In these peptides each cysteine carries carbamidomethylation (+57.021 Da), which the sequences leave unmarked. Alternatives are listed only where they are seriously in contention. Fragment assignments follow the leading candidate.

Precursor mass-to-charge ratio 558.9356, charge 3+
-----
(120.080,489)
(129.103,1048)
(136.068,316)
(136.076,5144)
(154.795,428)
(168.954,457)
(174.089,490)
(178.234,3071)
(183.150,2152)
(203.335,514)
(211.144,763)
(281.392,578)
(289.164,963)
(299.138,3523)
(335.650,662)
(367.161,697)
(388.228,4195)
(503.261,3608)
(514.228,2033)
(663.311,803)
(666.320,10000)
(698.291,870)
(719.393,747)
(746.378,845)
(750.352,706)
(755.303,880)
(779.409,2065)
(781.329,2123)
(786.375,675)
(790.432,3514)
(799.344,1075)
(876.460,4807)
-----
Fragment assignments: 289.164 y3, 388.228 y4, 503.261 y5, 666.320 y6, 779.409 y7, 876.460 y8, 698.291 b7, 799.344 b8, 781.329 b8-H2O, 183.150 int(PI-CO), 211.144 int(PI), 136.076 immonium Y
Best match: TPM[+15.9949]HGSATPIYDVGGR
How sure: fairly high, 90%
Alternatives: none
PTMs: oxidation on M3
Chemical formula: C71H111N21O24S
Bonds covered: 7 of 15
Observed mass: 1673.785 Da
Stretches of unproven order: T1-A7, G14-R16

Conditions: Species listed for the study: Spodoptera frugiperda and Trichoplusia ni. Digestion: trypsin. Fragment peaks have been charge-reduced to 1+ wherever their charge could be determined.